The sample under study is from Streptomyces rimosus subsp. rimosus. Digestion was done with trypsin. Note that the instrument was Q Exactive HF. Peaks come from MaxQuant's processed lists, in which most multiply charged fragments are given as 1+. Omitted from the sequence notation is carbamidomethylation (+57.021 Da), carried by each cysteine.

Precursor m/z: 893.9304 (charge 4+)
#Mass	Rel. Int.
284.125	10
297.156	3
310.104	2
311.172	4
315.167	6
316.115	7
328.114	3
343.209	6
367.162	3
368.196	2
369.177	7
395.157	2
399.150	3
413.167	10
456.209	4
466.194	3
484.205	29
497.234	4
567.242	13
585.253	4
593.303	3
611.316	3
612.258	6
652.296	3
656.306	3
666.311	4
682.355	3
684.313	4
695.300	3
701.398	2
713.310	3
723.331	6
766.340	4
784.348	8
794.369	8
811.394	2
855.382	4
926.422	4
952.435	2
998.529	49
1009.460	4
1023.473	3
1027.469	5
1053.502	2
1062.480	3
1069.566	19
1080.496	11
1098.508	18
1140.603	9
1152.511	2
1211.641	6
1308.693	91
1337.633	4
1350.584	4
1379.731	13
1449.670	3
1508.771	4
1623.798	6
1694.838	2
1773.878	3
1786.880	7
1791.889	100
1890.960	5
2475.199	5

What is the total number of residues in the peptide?
It has 37 residues.

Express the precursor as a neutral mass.
Using (m/z − 1.00728) × 4, the mass is 3571.692 Da.

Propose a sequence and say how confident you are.
1. TAAAPQAAEDTAPAAEDTVPADEAPAAAPAEETKPAR (very high)

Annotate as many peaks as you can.
343.21 (y3) | 701.40 (y6) | 998.53 (y9) | 1069.57 (y10) | 1140.60 (y11) | 1211.64 (y12) | 1308.69 (y13) | 1379.73 (y14) | 1508.77 (y15) | 1623.80 (y16) | 1694.84 (y17) | 1791.89 (y18) | 1890.96 (y19) | 2475.20 (y25) | 315.17 (b4) | 611.32 (b7) | 682.36 (b8) | 811.39 (b9) | 926.42 (b10) | 1027.47 (b11) | 1098.51 (b12) | 1337.63 (b15) | 1773.88 (y18-18) | 297.16 (b4-18) | 593.30 (b7-18) | 794.37 (b9-17) | 1009.46 (b11-18) | 1080.50 (b12-18) | 284.13 (internal PAD) | 311.17 (internal AAAP) | 316.12 (internal AED) | 368.20 (internal AAPQ) | 369.18 (internal PAAE) | 413.17 (internal PADE) | 484.21 (internal PAAED) | 497.23 (internal PQAAE) | 585.25 (internal PAAEDT)